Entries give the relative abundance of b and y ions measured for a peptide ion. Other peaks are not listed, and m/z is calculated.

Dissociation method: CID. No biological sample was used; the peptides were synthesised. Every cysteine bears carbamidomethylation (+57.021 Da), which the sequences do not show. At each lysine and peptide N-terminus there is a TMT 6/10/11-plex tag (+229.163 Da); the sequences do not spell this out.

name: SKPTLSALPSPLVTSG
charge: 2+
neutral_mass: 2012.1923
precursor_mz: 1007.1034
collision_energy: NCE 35
x: [476.271, 573.324, 628.903, 674.460, 677.429, 720.945, 757.409, 769.471, 826.013, 849.006, 870.493, 872.561, 875.548, 926.071, 941.530, 969.587, 985.645, 1072.677, 1143.714, 1256.798, 1339.747, 1440.883, 1651.019]
intensity: [2, 13, 32, 6, 3, 24, 29, 2, 52, 1, 8, 2, 72, 29, 1, 12, 7, 5, 18, 100, 2, 18, 1]
ion: ["y5", "y6", "b8++", "b2", "b9++", "b10++", "y8", "b11++", "b12++", "y15++", "y9", "b4", "b13++", "b14++", "y10", "b15++", "b5", "b6", "b7", "b8", "y14", "b10", "b12"]

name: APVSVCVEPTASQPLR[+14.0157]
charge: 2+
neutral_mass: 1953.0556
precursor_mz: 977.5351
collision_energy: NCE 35
x: [301.207, 302.219, 398.260, 399.271, 442.253, 497.328, 527.330, 556.309, 584.361, 614.362, 636.324, 683.429, 685.399, 778.909, 786.447, 843.460, 883.500, 942.528, 1012.542, 1071.571, 1111.611, 1168.623, 1269.671, 1271.641, 1340.708, 1370.710, 1427.740, 1457.742, 1555.799, 1556.810, 1652.852, 1653.863, 1765.936]
intensity: [30, 11, 5, 8, 2, 19, 5, 5, 33, 7, 2, 28, 10, 5, 3, 17, 100, 25, 38, 58, 17, 1, 3, 39, 5, 9, 2, 10, 5, 19, 3, 27, 1]
ion: ["b1", "y2", "b2", "y3", "y8++", "b3", "y4", "y10++", "b4", "y5", "y11++", "b5", "y6", "y14++", "y7", "b6", "y8", "b7", "y9", "b8", "y10", "b9", "b10", "y11", "b11", "y12", "b12", "y13", "b13", "y14", "b14", "y15", "b15"]

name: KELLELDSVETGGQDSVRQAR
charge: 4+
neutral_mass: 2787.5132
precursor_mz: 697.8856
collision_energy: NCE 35
x: [246.156, 294.218, 339.513, 358.739, 374.215, 415.281, 416.225, 471.823, 480.254, 497.250, 508.765, 530.316, 535.592, 536.344, 537.276, 587.428, 592.886, 616.301, 629.384, 650.400, 652.321, 653.996, 701.855, 716.471, 734.705, 743.450, 745.371, 802.885, 805.776, 807.971, 829.555, 831.443, 848.462, 858.495, 859.427, 872.141, 887.006, 915.517, 923.948, 942.639, 959.502, 979.546, 980.490, 1037.032, 1071.681, 1073.545, 1101.553, 1130.110, 1184.766, 1299.792]
intensity: [1, 3, 1, 62, 4, 23, 5, 25, 2, 1, 3, 2, 5, 39, 30, 31, 23, 2, 2, 100, 17, 6, 1, 11, 21, 14, 68, 30, 7, 38, 4, 2, 10, 7, 31, 33, 6, 8, 19, 5, 1, 2, 17, 24, 5, 1, 4, 2, 1, 2]
ion: ["y2", "b1++", "y9+++", "b2++", "y3", "b3++", "y7++", "b4++", "y8++", "y14+++", "y9++", "y4", "y15+++", "b5++", "y10++", "b1", "b6++", "y17+++", "y5", "b7++", "y12++", "y18+++", "y13++", "b2", "y20+++", "b9++", "y14++", "y15++", "b18+++", "b10++", "b3", "y7", "b19+++", "b11++", "y16++", "b20+++", "b12++", "b13++", "y17++", "b4", "y8", "b14++", "y18++", "y19++", "b5", "y10", "y20++", "b17++", "b6", "b7"]

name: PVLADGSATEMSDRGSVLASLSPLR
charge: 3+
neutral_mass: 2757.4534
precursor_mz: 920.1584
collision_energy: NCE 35
x: [385.256, 426.291, 428.766, 472.288, 521.816, 539.375, 585.372, 610.413, 628.378, 672.404, 685.891, 725.440, 729.407, 743.441, 782.461, 794.927, 830.414, 856.525, 858.925, 859.449, 869.493, 902.441, 909.973, 940.530, 945.491, 951.975, 955.594, 989.007, 1008.517, 1017.518, 1041.578, 1042.625, 1044.036, 1075.031, 1087.552, 1099.647, 1110.550, 1144.094, 1167.092, 1170.620, 1187.610, 1216.626, 1236.136, 1255.748, 1292.678, 1301.661, 1388.693, 1503.720]
intensity: [2, 9, 1, 3, 2, 10, 2, 4, 44, 5, 2, 37, 6, 6, 6, 18, 10, 25, 3, 9, 10, 12, 16, 8, 6, 8, 3, 6, 21, 100, 2, 5, 7, 6, 9, 14, 21, 9, 27, 8, 11, 7, 2, 9, 17, 41, 2, 10]
ion: ["y3", "b2", "y8++", "y4", "y10++", "b3", "y5", "b4", "y12++", "y6", "y13++", "b5", "y14++", "y7", "b6", "y15++", "b14++", "y8", "b15++", "y16++", "b7", "b16++", "y17++", "b8", "y18++", "b17++", "y9", "y19++", "b18++", "y20++", "b9", "y10", "b19++", "y21++", "b20++", "y11", "y22++", "b21++", "y23++", "b10", "b22++", "y24++", "b23++", "y12", "b24++", "b11", "b12", "b13"]

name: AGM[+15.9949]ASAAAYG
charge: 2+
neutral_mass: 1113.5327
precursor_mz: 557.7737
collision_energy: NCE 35
x: [239.103, 310.140, 539.246, 734.370, 805.408, 876.445]
intensity: [26, 3, 3, 3, 13, 100]
ion: ["y2", "y3", "y6", "b6", "b7", "b8"]

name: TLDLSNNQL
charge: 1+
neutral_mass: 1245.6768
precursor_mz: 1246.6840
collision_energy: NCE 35
x: [444.302, 559.329, 672.413, 688.362, 759.445, 873.488, 916.473, 987.531, 1115.589]
intensity: [10, 100, 36, 1, 26, 30, 3, 48, 82]
ion: ["b2", "b3", "b4", "y6", "b5", "b6", "y8", "b7", "b8"]